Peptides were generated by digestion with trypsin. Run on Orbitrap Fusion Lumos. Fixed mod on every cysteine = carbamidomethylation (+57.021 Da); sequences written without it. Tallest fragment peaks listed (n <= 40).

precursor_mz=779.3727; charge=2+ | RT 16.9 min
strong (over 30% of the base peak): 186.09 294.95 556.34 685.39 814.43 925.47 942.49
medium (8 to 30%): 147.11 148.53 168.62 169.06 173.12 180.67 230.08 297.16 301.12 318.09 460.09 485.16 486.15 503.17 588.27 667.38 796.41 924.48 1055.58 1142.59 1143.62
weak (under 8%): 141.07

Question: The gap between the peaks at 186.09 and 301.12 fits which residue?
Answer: The residue mass of aspartate (D) is 115.03, which matches the gap of 115.03.

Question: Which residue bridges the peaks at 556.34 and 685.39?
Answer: Spacing 129.05 -> glutamate (E), residue mass 129.04.

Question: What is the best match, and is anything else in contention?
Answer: ANDDSIQEEPAQLK
Match confidence: 99%

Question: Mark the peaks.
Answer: 556.34 is y5 | 942.49 is y8 | 814.43 is y7 | 685.39 is y6 | 925.47 is y8-NH3 | 186.09 is b2 | 1142.59 is y10 | 297.16 is internal PAQ | 486.15 is b5-NH3 | 1055.58 is y9 | 667.38 is y6-H2O | 485.16 is b5-H2O | 301.12 is b3 | 503.17 is b5 | 796.41 is y7-H2O | 924.48 is y8-H2O | 318.09 is internal DDS | 147.11 is y1 | 169.06 is b2-NH3 | 230.08 is internal ND